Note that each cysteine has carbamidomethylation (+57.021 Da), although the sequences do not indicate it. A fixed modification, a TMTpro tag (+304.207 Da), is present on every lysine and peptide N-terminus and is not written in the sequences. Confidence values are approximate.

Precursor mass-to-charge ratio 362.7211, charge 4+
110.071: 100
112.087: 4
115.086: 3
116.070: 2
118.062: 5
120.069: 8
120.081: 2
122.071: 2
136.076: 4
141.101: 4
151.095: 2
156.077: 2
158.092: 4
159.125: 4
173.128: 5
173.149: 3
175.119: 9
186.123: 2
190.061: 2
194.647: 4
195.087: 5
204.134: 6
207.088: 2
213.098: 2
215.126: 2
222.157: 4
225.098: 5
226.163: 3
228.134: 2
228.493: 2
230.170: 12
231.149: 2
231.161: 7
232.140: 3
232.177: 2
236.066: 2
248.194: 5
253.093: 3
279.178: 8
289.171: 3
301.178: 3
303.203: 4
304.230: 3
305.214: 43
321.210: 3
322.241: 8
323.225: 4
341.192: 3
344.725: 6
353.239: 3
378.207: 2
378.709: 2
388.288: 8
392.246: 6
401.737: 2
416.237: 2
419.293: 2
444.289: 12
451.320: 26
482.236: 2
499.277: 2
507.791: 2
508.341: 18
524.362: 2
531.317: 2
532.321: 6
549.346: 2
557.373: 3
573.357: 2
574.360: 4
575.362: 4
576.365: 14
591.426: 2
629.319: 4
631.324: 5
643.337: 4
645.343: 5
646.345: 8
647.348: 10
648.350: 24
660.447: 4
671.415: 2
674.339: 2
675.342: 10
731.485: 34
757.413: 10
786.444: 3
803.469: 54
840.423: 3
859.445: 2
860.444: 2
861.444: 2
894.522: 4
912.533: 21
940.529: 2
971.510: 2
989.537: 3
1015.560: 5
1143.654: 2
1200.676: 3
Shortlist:
#1 RLNDHGK - 95%
Elemental formula: C50[13C]14H108N16[15N]4O17
Error: +0.0 ppm
Share of listed intensity explained: 44%
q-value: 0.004
Neutral mass: 1446.855 Da
Assignments: imm H (110.071); imm R-NH3 (112.087); y1^2 (226.163); b1^2 (231.161); cleaved tag (305.214); b3^2 (344.725); y1 (451.320); b6^2 (499.277); y2 (508.341); b2-NH3 (557.373); a3 (660.447); b3-NH3 (671.415); b4-NH3 (786.444); b4 (803.469); a5 (912.533); b5 (940.529)

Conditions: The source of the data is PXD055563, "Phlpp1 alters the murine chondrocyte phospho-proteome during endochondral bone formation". Sample source (organism): Mus musculus. Conditions of this sample: material: chondrocytes; extract: total protein (unenriched); fraction: 08. Proteins were proteolysed with trypsin. The spectra were recorded on Orbitrap Fusion Lumos.